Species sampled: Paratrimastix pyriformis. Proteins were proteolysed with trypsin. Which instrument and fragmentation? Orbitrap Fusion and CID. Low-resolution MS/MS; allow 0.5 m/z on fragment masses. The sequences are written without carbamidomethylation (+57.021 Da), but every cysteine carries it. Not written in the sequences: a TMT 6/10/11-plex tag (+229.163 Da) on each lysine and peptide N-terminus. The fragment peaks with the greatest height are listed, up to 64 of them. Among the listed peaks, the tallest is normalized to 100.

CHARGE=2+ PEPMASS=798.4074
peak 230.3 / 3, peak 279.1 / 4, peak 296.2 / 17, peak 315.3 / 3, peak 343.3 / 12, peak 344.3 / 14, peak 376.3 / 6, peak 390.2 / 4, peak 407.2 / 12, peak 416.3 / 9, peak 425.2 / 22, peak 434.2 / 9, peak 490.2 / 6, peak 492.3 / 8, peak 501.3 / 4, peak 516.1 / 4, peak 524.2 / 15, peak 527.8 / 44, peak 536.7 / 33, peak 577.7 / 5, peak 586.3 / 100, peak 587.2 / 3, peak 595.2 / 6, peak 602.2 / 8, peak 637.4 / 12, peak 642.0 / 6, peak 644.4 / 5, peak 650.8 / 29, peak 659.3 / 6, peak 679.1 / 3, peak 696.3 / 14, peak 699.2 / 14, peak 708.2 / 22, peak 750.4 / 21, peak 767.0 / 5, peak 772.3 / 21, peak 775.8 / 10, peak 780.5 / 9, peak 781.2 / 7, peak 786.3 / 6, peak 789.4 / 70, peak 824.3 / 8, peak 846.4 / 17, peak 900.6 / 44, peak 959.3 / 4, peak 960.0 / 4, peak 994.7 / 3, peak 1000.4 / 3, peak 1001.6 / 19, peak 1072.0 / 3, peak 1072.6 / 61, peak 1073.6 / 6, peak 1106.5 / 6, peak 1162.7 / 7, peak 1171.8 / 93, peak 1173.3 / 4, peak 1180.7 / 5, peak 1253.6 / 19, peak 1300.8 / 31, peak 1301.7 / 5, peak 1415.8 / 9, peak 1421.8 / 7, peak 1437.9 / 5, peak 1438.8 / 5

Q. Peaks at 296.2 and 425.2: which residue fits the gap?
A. Gap: 129.0 | Match: glutamate (E) | Residue mass: 129.0

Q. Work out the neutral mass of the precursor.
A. Computed: 1594.800 Da. Method: (m/z − 1.00728) × 2.

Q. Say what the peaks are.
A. 296.2 [y2], 425.2 [y3], 524.2 [y4], 595.2 [y5], 696.3 [y6], 824.3 [y7], 994.7 [y9], 1180.7 [y10], 416.3 [b1], 602.2 [b2], 659.3 [b3], 772.3 [b4], 900.6 [b5], 1001.6 [b6], 1072.6 [b7], 1171.8 [b8], 1300.8 [b9], 279.1 [y2-NH3], 407.2 [y3-H2O], 1162.7 [y10-H2O], 789.4 [prec-H2O^2], 1073.6 [b7+i], 1301.7 [b9+i]

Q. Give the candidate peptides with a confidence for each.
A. WWGLQTAVENY (99%)